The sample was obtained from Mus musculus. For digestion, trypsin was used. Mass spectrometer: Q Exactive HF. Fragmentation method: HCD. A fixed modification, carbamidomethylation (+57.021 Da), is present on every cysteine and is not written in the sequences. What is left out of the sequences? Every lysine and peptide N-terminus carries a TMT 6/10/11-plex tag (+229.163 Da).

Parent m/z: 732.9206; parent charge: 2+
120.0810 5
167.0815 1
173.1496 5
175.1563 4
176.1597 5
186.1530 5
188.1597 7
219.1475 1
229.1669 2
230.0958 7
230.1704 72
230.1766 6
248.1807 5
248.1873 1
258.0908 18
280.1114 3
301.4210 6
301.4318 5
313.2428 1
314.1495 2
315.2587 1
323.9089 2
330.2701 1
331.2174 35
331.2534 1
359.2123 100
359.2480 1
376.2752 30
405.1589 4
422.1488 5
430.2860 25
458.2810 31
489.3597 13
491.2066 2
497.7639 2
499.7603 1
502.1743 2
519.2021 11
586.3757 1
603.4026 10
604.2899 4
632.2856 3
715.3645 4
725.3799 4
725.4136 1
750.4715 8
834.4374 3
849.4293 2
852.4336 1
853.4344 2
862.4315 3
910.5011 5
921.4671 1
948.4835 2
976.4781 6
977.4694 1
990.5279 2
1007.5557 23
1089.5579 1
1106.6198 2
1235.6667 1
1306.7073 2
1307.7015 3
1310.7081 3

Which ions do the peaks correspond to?
y1 +K 376.2752
y2 +I 489.3597
y3 +N 603.4026
y4 +F 750.4715
y5 +C 910.5011
y6 +P 1007.5557
y7 +V 1106.6198
b1 +E 359.2123
b2 +V 458.2810
b4 +PC 715.3645
b5 +F 862.4315
b6 +N 976.4781
b7 +I 1089.5579
y1-NH3 359.2480
y3-NH3 586.3757
y6-NH3 990.5279
a1 331.2174
a2 430.2860
a5 834.4374
a6 948.4835
int PC-CO 230.0958
int PC 258.0908
int PCF 405.1589
int CFN 422.1488
int PCFN 519.2021
int PCFNI 632.2856
imm(F) 120.0810
tag ion 230.1704

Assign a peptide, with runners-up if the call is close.
EVPCFNIK (very high, 99%)